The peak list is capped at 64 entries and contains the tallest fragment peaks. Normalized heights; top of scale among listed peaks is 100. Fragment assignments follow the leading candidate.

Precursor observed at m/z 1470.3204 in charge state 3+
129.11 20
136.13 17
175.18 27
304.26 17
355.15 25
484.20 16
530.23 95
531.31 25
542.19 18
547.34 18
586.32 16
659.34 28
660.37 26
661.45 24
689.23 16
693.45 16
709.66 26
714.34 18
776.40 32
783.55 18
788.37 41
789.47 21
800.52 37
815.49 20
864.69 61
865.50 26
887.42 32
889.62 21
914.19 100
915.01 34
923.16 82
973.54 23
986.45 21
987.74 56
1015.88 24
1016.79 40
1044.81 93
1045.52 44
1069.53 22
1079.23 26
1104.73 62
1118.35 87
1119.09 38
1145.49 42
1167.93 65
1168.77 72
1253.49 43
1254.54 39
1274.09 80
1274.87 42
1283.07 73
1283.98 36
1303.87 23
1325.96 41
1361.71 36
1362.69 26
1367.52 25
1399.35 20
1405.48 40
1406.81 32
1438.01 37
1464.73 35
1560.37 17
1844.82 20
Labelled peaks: 136.13 = immonium Y, 175.18 = y1, 304.26 = y2, 530.23 = y4, 531.31 = y4 M+1, 547.34 = b4, 659.34 = y5, 776.40 = b6, 788.37 = y6, 789.47 = y6 M+1, 864.69 = b13++, 887.42 = y7, 889.62 = b7, 914.19 = b14++, 923.16 = y15++, 973.54 = b24+++, 987.74 = b15++ or y16++, 1015.88 = b16++, 1016.79 = b25+++ or y8, 1044.81 = b17++, 1045.52 = b26+++, 1118.35 = b18++, 1145.49 = y9, 1167.93 = b19++, 1283.07 = b21++, 1325.96 = b33+++, 1361.71 = y11, 1362.69 = y11 M+1, 1405.48 = y24++, 1844.82 = y15
Interpretation: FYVHNDIFRYQDEVFGGFVTEPQEESEEEVEEPEER at M+1 (low); or FYVHNDIFRYQ[Deamidated]DEVFGGFVTEPQEESEEEVEEPEER (low)
Protein match: Ras GTPase-activating protein-binding protein 1 (G3BP1, Q13283)

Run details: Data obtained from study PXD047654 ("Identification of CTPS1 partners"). The sample comes from Homo sapiens. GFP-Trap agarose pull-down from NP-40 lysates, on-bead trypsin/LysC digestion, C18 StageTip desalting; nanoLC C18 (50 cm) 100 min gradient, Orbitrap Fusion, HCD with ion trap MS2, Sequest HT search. Enzyme: trypsin. Data were collected with HCD fragmentation on Orbitrap Fusion. Fragments were measured at unit resolution, so match them within 0.5 m/z.